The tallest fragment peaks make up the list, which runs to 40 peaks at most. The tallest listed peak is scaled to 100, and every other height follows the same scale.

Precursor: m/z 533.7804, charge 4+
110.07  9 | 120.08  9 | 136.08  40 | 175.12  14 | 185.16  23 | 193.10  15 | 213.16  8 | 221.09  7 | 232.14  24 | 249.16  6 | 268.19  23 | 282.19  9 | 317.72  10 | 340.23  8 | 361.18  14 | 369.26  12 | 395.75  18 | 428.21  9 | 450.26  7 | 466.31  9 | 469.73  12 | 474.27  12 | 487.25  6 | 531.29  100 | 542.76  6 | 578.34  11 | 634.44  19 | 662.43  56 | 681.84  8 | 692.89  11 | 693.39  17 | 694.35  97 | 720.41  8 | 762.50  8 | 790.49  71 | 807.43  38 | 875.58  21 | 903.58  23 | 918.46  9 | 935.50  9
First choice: RGHVFEETQVAGTPMFVVK, probability 60%
Precursor neutral mass: 2131.092 Da
Assigned peaks:
  720.41 y6
  450.26 b4
  428.21 b7 2+
  542.76 b9 2+
  469.73 b8-H2O 2+
  110.07 Imm-H
  120.08 Imm-F
Probable co-eluting peptide: LVRPPVQIYGIEGR (3+), giving y1 175.12, b2 213.16, y2 232.14, y3 361.18, b3 369.26, b4 466.31, y4 474.27, y5 531.29, b6 662.43, y6 694.35, b7 790.49, y7 807.43, b8 903.58

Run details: The sample is from Bos taurus. Experimental condition: strain: Holstein; material: rumen epithelium. Digestion protease: trypsin. Which instrument and fragmentation? Q Exactive HF and HCD.